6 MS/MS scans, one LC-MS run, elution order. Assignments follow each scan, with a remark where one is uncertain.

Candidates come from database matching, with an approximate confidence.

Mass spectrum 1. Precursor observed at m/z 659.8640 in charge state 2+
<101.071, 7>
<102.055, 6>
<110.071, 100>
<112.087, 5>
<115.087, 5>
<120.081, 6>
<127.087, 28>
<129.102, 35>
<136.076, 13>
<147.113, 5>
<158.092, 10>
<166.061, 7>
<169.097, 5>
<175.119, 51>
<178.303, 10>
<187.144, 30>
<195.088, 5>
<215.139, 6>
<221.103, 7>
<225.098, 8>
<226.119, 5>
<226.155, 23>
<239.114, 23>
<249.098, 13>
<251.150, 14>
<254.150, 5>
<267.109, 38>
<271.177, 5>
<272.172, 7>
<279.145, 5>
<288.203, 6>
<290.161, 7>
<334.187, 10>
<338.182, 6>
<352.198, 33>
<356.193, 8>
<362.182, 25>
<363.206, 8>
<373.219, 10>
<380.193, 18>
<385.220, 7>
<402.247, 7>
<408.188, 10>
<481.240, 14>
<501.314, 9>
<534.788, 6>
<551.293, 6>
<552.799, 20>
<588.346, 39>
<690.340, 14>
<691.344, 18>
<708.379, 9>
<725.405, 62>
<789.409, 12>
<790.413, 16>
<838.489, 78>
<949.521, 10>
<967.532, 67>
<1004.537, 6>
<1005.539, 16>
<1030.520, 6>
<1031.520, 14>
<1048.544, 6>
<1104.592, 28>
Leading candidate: TIHELHSVNLR
ID confidence: 0.99
Runners-up: none
Chemical formula: C57H95N19O17
Bond coverage: 9 of 10
Protein: Alcohol acetyltransferase (O3P69_013112, A0AAW0U1R3)
Precursor neutral mass: 1317.713 Da
Termini: one end was not made by the enzyme
Residues the ladder does not order: T1-I2
Ion assignments: [(102.06, "immonium E"), (110.07, "immonium H"), (112.09, "immonium R-NH3"), (158.09, "y1-NH3"), (175.12, "y1"), (187.14, "a2"), (215.14, "b2"), (225.10, "HS internal"), (239.11, "HE-CO internal"), (249.10, "HE-H2O internal"), (251.15, "IH internal"), (267.11, "HE internal"), (271.18, "y2-NH3"), (288.20, "y2"), (334.19, "b3-H2O"), (338.18, "LHS internal"), (352.20, "b3"), (362.18, "IHE-H2O internal"), (363.21, "y6(2+)"), (380.19, "IHE internal"), (385.22, "y3-NH3"), (402.25, "y3"), (481.24, "b4"), (501.31, "y4"), (552.80, "y9(2+)"), (588.35, "y5"), (708.38, "y6-NH3"), (725.41, "y6"), (838.49, "y7"), (949.52, "y8-H2O"), (967.53, "y8"), (1031.52, "b9"), (1104.59, "y9")]

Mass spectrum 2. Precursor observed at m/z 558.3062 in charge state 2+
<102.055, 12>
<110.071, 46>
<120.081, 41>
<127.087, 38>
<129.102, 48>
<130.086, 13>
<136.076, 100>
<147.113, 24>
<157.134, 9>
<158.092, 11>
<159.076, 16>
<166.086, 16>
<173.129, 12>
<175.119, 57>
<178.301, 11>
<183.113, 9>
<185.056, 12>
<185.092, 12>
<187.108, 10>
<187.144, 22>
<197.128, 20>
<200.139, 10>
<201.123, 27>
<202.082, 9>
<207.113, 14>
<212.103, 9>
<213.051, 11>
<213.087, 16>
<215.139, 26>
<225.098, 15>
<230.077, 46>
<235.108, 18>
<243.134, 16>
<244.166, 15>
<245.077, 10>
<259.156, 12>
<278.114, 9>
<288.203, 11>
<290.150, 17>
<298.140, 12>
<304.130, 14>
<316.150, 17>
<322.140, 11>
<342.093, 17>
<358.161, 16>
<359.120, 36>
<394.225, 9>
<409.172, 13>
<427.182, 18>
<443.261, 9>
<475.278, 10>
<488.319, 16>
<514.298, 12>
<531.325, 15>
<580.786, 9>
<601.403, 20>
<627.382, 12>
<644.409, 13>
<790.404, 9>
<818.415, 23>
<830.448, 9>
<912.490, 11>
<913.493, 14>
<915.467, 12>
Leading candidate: DNEIIAAAK(+43.01)K
ID confidence: 0.90
Runners-up: none
Chemical formula: C47H82N14O17
Bond coverage: 5 of 9
Protein: Vinculin (O3P69_016354, A0AAW0TDW0)
Precursor neutral mass: 1114.598 Da
Residues the ladder does not order: D1-N2, A6-K9
Ion assignments: [(102.06, "immonium E"), (129.10, "y1-H2O"), (130.09, "y1-NH3"), (147.11, "y1"), (202.08, "a2"), (213.05, "b2-NH3"), (230.08, "b2"), (342.09, "b3-NH3"), (359.12, "b3"), (443.26, "y4-NH3"), (514.30, "y5-NH3"), (531.33, "y5"), (627.38, "y6-NH3"), (644.41, "y6")]

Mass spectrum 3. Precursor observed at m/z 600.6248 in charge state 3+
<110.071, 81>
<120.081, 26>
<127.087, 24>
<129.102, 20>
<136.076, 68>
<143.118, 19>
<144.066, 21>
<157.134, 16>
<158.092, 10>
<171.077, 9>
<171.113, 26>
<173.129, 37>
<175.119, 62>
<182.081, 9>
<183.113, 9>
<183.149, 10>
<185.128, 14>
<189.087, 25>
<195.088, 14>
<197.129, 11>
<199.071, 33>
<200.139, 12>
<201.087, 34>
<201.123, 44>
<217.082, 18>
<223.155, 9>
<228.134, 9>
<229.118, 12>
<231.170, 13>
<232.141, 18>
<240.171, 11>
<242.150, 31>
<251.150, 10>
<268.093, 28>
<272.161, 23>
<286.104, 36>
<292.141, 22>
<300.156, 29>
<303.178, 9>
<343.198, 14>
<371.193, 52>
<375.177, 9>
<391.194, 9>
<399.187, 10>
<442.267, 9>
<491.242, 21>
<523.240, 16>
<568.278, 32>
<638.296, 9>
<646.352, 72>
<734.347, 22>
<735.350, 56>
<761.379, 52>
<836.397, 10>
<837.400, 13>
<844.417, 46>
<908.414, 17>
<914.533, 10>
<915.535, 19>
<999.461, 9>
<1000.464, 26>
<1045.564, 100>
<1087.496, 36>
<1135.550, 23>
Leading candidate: DTSLAIPGHM(+15.99)N(+0.98)GVVSER
ID confidence: 0.90
Runners-up: none
Chemical formula: C74H122N22O28S
Bond coverage: 7 of 16
Protein: Hemocytin (O3P69_017069, A0AAW0TU39)
Precursor neutral mass: 1798.853 Da
Residues the ladder does not order: D1-T2, S3-G8, G12-V14, S15-E16
Ion assignments: [(110.07, "immonium H"), (158.09, "y1-NH3"), (175.12, "y1"), (189.09, "a2"), (199.07, "b2-H2O"), (217.08, "b2"), (272.16, "SLA internal"), (286.10, "b3-H2O"), (292.14, "PGH internal"), (343.20, "GVVS internal"), (371.19, "N(+0.98)GVV internal"), (391.19, "y3"), (399.19, "b4-H2O"), (491.24, "y9-CH4SO(2+)"), (523.24, "y9(2+)"), (646.35, "y6"), (761.38, "y7"), (844.42, "y8-CH4SO"), (908.41, "y8"), (1135.55, "y11-CH4SO")]

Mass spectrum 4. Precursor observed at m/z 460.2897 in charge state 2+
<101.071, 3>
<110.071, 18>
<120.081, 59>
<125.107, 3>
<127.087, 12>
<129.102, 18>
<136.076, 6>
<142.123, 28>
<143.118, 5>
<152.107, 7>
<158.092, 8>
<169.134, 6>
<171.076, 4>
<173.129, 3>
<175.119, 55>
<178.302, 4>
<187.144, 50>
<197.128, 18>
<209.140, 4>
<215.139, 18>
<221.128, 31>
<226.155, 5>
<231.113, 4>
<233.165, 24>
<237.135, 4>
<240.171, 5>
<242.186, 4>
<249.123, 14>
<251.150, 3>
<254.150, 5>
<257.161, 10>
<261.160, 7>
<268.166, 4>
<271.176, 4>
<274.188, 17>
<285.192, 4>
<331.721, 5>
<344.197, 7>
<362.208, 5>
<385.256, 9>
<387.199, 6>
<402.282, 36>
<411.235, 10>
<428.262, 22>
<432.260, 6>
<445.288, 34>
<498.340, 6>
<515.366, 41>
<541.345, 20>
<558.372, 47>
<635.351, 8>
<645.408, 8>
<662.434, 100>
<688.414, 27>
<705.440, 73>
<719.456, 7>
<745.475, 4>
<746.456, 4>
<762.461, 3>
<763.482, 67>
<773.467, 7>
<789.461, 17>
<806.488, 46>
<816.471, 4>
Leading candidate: ITFIK(+43.01)VR
ID confidence: 0.90
Runners-up: none
Chemical formula: C43H74N12O10
Bond coverage: 6 of 6
Protein: Cubilin (O3P69_001286, A0AAW0URK2)
Precursor neutral mass: 918.565 Da
Residues the ladder does not order: none
Ion assignments: [(120.08, "immonium F"), (158.09, "y1-NH3"), (175.12, "y1"), (187.14, "a2"), (197.13, "b2-H2O"), (215.14, "b2"), (221.13, "TF-CO internal"), (231.11, "TF-H2O internal"), (233.17, "FI-CO internal"), (249.12, "TF internal"), (257.16, "y2-NH3"), (261.16, "FI internal"), (271.18, "y4-NH3(2+)"), (274.19, "y2"), (285.19, "IK(+43.01) internal"), (344.20, "b3-H2O"), (362.21, "b3"), (428.26, "y3-NH3"), (432.26, "FIK(+43.01) internal"), (445.29, "y3"), (541.35, "y4-NH3"), (558.37, "y4"), (688.41, "y5-NH3"), (705.44, "y5"), (789.46, "y6-NH3"), (806.49, "y6")]

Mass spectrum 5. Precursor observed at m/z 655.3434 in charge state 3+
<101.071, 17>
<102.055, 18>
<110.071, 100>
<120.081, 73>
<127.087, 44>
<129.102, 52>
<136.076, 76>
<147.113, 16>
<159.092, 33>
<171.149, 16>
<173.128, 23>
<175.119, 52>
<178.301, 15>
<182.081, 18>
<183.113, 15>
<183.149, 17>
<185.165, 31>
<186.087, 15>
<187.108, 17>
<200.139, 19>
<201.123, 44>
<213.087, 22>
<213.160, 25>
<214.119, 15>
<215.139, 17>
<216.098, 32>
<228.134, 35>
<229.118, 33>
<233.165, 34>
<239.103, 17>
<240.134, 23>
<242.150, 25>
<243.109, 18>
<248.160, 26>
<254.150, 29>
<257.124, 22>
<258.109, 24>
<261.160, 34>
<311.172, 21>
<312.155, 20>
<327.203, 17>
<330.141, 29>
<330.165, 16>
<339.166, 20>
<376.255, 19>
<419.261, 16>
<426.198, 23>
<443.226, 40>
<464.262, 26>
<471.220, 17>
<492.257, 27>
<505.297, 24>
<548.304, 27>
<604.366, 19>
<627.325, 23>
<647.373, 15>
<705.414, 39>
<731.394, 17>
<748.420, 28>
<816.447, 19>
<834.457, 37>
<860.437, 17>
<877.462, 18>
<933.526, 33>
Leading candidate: no confident match
Precursor neutral mass: 1963.008 Da

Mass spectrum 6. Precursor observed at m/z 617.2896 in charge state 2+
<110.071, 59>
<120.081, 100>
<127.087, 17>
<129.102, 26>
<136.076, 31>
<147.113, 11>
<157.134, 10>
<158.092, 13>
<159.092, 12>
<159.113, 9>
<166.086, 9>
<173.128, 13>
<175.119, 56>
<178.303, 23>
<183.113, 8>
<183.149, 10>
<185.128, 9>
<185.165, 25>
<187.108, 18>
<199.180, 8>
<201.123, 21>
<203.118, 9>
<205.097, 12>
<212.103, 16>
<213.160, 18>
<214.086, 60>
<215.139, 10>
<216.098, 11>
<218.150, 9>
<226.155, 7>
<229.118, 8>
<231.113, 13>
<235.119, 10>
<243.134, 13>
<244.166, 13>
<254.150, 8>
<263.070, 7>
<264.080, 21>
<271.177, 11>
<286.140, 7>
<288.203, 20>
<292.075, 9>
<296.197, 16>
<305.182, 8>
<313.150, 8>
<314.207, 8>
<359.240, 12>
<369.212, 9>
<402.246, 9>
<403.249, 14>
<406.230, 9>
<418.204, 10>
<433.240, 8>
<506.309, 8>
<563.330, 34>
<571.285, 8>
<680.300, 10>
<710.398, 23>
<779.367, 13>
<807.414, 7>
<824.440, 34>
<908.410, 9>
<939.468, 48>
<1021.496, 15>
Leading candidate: FM(+15.99)DNFGFAIR
ID confidence: 0.99
Runners-up: none
Chemical formula: C57H80N14O15S
Bond coverage: 8 of 9
Protein: Hemocytin (O3P69_017069, A0AAW0TU39)
Precursor neutral mass: 1232.565 Da
Termini: one end was not made by the enzyme
Residues the ladder does not order: F1-M2
Ion assignments: [(120.08, "immonium F"), (158.09, "y1-NH3"), (175.12, "y1"), (231.11, "b2-CH4SO"), (271.18, "y2-NH3"), (288.20, "y2"), (359.24, "y3"), (506.31, "y4"), (563.33, "y5"), (710.40, "y6"), (807.41, "y7-NH3"), (824.44, "y7"), (939.47, "y8")]

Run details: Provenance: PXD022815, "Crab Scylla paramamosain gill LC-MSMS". Sample source (organism): Scylla paramamosain. Gill proteins extracted with 8 M urea and sonication, cleaned up, separated by SDS-PAGE in five fractions, in-gel trypsin digestion, fractions pooled; C18 nanoLC with 194 min gradient on Orbitrap Fusion Lumos, DDA HCD; MaxQuant LFQ. The protein sample was treated with trypsin for digestion. The mass spectrometer used was Orbitrap Fusion Lumos, with HCD as the fragmentation method.